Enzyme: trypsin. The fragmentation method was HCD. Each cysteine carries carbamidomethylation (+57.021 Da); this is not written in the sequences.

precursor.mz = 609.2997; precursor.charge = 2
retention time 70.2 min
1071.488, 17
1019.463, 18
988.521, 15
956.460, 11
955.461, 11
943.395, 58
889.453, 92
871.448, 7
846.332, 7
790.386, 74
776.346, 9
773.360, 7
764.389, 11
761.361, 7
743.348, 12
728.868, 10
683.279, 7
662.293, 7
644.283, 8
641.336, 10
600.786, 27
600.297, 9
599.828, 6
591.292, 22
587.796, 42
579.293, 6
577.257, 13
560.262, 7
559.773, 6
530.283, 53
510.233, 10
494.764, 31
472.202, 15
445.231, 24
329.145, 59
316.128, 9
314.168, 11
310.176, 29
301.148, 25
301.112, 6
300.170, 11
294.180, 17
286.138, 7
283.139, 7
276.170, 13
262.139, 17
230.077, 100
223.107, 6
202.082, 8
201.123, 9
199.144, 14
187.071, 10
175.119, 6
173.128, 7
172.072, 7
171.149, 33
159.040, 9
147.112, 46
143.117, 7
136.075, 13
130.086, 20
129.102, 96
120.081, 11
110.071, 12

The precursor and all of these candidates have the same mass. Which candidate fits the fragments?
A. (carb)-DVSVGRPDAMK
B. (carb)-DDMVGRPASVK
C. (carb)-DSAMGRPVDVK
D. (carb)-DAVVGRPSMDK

(carb)-DAVVGRPSMDK, candidate D. Totals of matched b and y ions: 4 for A, 4 for B, 4 for C and 14 for D.

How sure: 0.99
Interpreted peaks:
129.102 → y1-H2O
130.086 → y1-NH3
147.112 → y1
159.040 → b1
171.149 → internal VV-CO
199.144 → internal VV
202.082 → a2
230.077 → b2
262.139 → y2
301.148 → a3
329.145 → b3
445.231 → y8++
494.764 → y9++
530.283 → y10++
600.297 → prec-H2O++
600.786 → prec-NH3++
641.336 → b6
773.360 → y7-NH3
790.386 → y7
871.448 → y8-H2O
889.453 → y8
956.460 → b9
988.521 → y9
1071.488 → b10